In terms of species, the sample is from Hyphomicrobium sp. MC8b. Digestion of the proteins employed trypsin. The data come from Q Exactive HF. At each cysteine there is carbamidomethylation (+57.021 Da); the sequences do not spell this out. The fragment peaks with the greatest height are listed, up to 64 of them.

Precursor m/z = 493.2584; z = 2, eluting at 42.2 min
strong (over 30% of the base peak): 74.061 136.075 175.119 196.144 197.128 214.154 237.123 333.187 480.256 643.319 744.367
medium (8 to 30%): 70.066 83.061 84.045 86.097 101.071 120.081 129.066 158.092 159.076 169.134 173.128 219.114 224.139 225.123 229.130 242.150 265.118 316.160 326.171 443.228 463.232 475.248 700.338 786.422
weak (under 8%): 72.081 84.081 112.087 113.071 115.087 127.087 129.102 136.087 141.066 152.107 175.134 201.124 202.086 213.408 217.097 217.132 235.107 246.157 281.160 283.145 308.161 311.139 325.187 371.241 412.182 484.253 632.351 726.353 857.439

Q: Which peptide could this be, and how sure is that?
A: QLTYFSAR (very strong, 99%)

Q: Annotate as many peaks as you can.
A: 136.075 (Imm-Y), 480.256 (y4), 744.367 (y6), 175.119 (y1), 643.319 (y5), 214.154 (a2), 333.187 (y3), 237.123 (TY-CO internal), 74.061 (Imm-T), 224.139 (b2-H2O), 86.097 (Imm-L/I), 84.045 (Imm-Q-NH3), 101.071 (a1), 316.160 (y3-NH3), 158.092 (y1-NH3), 265.118 (TY internal), 120.081 (Imm-F), 463.232 (y4-NH3), 326.171 (b3-NH3), 225.123 (b2-NH3), 242.150 (b2), 229.130 (y2-NH3), 159.076 (SA internal), 283.145 (YF-CO internal), 141.066 (SA-H2O internal), 484.253 (prec-H2O++), 325.187 (b3-H2O), 246.157 (y2), 112.087 (Imm-R-NH3), 311.139 (YF internal), 726.353 (y6-H2O), 217.097 (FS-H2O internal), 235.107 (FS internal)

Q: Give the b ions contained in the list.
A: b2.

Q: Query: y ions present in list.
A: y1, y2, y3, y4, y5 and y6.

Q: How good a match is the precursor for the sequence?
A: By calculation the m/z is 493.2587, which means an error of -0.6 ppm.